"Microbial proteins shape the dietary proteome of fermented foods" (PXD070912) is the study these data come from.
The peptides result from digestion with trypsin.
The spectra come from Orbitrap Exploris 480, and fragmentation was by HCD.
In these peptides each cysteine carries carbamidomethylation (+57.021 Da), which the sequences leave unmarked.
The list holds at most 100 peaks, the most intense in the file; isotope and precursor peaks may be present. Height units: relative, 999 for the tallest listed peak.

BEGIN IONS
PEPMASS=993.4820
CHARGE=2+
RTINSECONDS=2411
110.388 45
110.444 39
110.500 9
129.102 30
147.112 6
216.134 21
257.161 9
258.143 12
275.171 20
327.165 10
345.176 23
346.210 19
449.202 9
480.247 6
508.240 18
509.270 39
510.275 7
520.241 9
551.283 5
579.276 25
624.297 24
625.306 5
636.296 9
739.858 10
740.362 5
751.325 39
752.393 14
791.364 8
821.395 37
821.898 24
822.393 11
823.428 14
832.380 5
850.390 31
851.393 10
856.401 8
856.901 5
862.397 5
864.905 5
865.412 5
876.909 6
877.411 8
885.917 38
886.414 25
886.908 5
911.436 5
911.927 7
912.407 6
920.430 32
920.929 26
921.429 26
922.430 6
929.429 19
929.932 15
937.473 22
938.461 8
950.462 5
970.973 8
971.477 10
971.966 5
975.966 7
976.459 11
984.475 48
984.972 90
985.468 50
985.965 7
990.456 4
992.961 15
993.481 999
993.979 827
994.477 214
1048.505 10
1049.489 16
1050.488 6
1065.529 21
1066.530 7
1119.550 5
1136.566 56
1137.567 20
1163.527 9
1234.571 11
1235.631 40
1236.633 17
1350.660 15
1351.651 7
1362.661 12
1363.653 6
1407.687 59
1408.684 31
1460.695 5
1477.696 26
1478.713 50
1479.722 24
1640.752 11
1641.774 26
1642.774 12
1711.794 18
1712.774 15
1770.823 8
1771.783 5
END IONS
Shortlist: {"SKEYAGDVAQNAKDYAQK": "secure, 99%"}
Modifications: none
Mass error: +0.2 ppm
Cleavages seen: 16 of 17
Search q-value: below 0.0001
Order not shown by the fragments: S1-K2
Peak annotations:
parent²⁺ 993.481
parent²⁺ M+1 993.979
parent²⁺ M+2 994.477
parent-NH3²⁺ 984.972
y13 1407.687
y10 1136.566
y14 1478.713
parent-NH3²⁺ M+1 985.468
parent-H2O²⁺ 984.475
y11 1235.631
y4 509.270
b7 751.325
y16²⁺ 885.917
y15²⁺ 821.395
b17²⁺ 920.430
y13 M+1 1408.684
b8 850.390
y1-H2O 129.102
b14 1477.696
b17²⁺ M+1 920.929
y15 1641.774
b17²⁺ M+2 921.429
b5 579.276
y16²⁺ M+1 886.414
y15²⁺ M+1 821.898
y5 624.297
y14 M+1 1479.722
b3 345.176
y8 937.473
y9 1065.529
b2 216.134
y10 M+1 1137.567
y2 275.171
y3 346.210
b4 508.240
b16 1711.794
y11 M+1 1236.633
b10 1049.489
y12 1350.660
y6 752.393
y7 823.428
y15 M+1 1642.774
b13 1362.661
y2-NH3 258.143
b15 1640.752
b12 1234.571
a8 822.393
b8 M+1 851.393
y9-NH3 1048.505
b3-H2O 327.165
y14²⁺ 739.858
y2-H2O 257.161
b11 1163.527
b6 636.296
y16-NH3²⁺ 877.411
y16 1770.823
b16²⁺ 856.401
y4 M+1 510.275
parent-NH3²⁺ M+2 985.965
y9 M+1 1066.530
b13 M+1 1363.653
b10 M+1 1050.488
y16-H2O²⁺ 876.909
a4 480.247
y1 147.112
b16²⁺ M+1 856.901
y10-NH3 1119.550
y14²⁺ M+1 740.362
b8-H2O 832.380
y5 M+1 625.306
y16²⁺ M+2 886.908
a5 551.283
y14-H2O 1460.695